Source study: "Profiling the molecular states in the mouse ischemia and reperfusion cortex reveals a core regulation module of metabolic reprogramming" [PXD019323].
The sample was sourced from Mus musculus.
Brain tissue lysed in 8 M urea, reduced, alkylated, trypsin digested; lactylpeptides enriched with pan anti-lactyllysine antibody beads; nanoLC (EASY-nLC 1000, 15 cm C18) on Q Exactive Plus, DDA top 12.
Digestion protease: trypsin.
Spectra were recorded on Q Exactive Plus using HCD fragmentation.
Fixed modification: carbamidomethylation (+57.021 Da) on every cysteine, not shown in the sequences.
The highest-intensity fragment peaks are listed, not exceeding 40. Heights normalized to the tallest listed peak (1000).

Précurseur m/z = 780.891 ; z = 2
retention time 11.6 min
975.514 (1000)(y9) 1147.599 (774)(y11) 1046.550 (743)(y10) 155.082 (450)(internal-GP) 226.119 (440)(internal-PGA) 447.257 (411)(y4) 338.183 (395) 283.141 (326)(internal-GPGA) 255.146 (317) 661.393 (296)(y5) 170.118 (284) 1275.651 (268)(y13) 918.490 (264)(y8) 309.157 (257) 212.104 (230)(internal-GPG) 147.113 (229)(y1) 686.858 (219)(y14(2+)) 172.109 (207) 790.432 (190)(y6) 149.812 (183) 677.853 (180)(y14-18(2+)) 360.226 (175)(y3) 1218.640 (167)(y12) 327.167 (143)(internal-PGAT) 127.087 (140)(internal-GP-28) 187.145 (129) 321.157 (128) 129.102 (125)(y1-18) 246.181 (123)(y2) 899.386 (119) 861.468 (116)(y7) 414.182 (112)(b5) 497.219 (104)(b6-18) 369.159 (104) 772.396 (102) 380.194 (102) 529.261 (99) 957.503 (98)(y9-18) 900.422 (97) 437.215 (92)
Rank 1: MGPGATAGGAEK[+86.0368]SNVK [strong, 90%]
Explained intensity: 74% | Bond coverage: 14 of 15 | Measured neutral mass: 1559.767 Da